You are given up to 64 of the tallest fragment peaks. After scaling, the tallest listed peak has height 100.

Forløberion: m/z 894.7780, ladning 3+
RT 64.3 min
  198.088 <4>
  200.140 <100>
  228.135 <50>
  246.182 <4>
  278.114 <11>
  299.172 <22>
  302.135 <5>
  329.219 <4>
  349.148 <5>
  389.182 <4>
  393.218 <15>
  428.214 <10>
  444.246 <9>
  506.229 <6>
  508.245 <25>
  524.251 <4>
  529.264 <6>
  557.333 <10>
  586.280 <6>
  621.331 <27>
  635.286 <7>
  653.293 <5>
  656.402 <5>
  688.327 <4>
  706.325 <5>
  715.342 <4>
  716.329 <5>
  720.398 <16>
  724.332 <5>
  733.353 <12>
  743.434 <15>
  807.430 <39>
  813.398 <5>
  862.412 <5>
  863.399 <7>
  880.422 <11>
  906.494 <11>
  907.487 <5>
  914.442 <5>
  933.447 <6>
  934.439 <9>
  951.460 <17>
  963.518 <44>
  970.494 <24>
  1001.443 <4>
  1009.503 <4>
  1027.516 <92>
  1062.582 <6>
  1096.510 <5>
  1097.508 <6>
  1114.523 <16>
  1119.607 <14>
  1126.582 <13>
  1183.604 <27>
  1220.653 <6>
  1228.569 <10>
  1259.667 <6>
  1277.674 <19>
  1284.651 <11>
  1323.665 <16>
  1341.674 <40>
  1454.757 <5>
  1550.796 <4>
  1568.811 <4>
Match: NIAETGFFAYNLGTGVGYSVLDM(+15.99)VK
How sure: 0.99
Modified residues: oxidation on M23
Chemical formula: C122H184N28O38S
Intensity explained: 87%
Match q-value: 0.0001
Protein match: UDP-glucose 4-epimerase (Gale, Q9W0P5)
Location: 261-285
Taxon: Drosophila melanogaster
Observed mass: 2681.312 Da
Order not shown by the fragments: N1-I2, L12-G13, V24-K25
Fragment ions: a2 = 200.140, y9 = 1027.516, b2 = 228.135, y9-CH4SO = 963.518, y7 = 807.430, y11 = 1183.604, y5 = 621.331, y4 = 508.245, y8 = 970.494, b3 = 299.172, y13-CH4SO = 1277.674, b9 = 951.460, y6 = 720.398, b10 = 1114.523, y13-H2O = 1323.665, y7-CH4SO = 743.434, y3 = 393.218, y11-CH4SO = 1119.607, y10 = 1126.582, b7 = 733.353, y12 = 1284.651, y8-CH4SO = 906.494, b8 = 880.422, YN internal = 278.114, b11 = 1228.569, b4 = 428.214, y5-CH4SO = 557.333, y4-CH4SO = 444.246, b9-NH3 = 934.439, b8-NH3 = 863.399, b6 = 586.280, b10-H2O iso1 = 1097.508, y10-CH4SO = 1062.582, y12-CH4SO = 1220.653, b5 = 529.264, b9-H2O = 933.447, y6-CH4SO = 656.402, b7-NH3 = 716.329, y14 = 1454.757, AET internal = 302.135, b10-H2O = 1096.510, b8-H2O = 862.412, y2 = 246.182, y3-CH4SO = 329.219, y9-H2O = 1009.503, y15-H2O = 1550.796, y15 = 1568.811, b7-H2O = 715.342

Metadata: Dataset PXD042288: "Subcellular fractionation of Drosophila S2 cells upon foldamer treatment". Sample organism: Drosophila melanogaster. The sample: material: cultured cells; medium: Schneider's Drosophila medium; time: 48 h. For digestion, trypsin was used. Measured on Q Exactive HF (HCD).